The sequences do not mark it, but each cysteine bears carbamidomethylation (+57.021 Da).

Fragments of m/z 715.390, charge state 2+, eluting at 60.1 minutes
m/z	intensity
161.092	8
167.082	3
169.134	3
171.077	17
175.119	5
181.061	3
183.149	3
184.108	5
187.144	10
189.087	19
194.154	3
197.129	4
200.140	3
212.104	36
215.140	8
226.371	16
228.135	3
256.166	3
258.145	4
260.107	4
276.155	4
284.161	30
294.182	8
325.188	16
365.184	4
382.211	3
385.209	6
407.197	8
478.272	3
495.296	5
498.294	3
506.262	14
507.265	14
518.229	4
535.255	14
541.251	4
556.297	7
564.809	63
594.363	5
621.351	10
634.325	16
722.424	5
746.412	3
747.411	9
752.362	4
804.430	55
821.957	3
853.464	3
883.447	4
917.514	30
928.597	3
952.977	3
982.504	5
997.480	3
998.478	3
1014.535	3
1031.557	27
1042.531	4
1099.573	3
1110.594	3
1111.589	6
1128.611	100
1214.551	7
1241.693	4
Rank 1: STLPNLGLVQMEK, 99%
Mods: none; Cleavages seen: 10 of 12; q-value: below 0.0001; Source protein: TBC1 domain family member 1 (TBC1D1, Q86TI0); Species: Homo sapiens; Measured neutral mass: 1428.765 Da
Explained peaks:
161.092	8	a2
167.082	3	?
169.134	3	?
171.077	17	b2-H2O
175.119	5	?
181.061	3	?
183.149	3	?
184.108	5	PN-CO internal
187.144	10	TL-CO internal
189.087	19	b2
194.154	3	?
197.129	4	TL-H2O internal
200.140	3	NL-CO internal
212.104	36	PN internal
215.140	8	TL internal
226.371	16	?
228.135	3	NL internal
256.166	3	?
258.145	4	y2-H2O
260.107	4	QM internal
276.155	4	y2
284.161	30	b3-H2O
294.182	8	?
325.188	16	LPN internal
365.184	4	?
382.211	3	PNLG internal
385.209	6	?
407.197	8	y3
478.272	3	?
495.296	5	PNLGL internal
498.294	3	?
506.262	14	?
507.265	14	?
518.229	4	y4-NH3
535.255	14	y4
541.251	4	?
556.297	7	y10-NH3^2+
564.809	63	y10^2+
594.363	5	PNLGLV internal
621.351	10	y11^2+
634.325	16	y5
722.424	5	?
746.412	3	?
747.411	9	y6
752.362	4	?
804.430	55	y7
821.957	3	?
853.464	3	?
883.447	4	?
917.514	30	y8
928.597	3	?
952.977	3	?
982.504	5	?
997.480	3	?
998.478	3	?
1014.535	3	y9-NH3
1031.557	27	y9
1042.531	4	?
1099.573	3	?
1110.594	3	y10-H2O
1111.589	6	y10-NH3
1128.611	100	y10
1214.551	7	?
1241.693	4	y11

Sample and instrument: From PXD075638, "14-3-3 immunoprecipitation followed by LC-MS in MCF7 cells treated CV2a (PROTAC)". The sample was sourced from Homo sapiens. Recorded for this sample: strain: MCF7; material: cells; extract: pan-14-3-3 immunoprecipitation. The digestion used trypsin. MS instrument: Orbitrap Exploris 480 | fragmentation: HCD.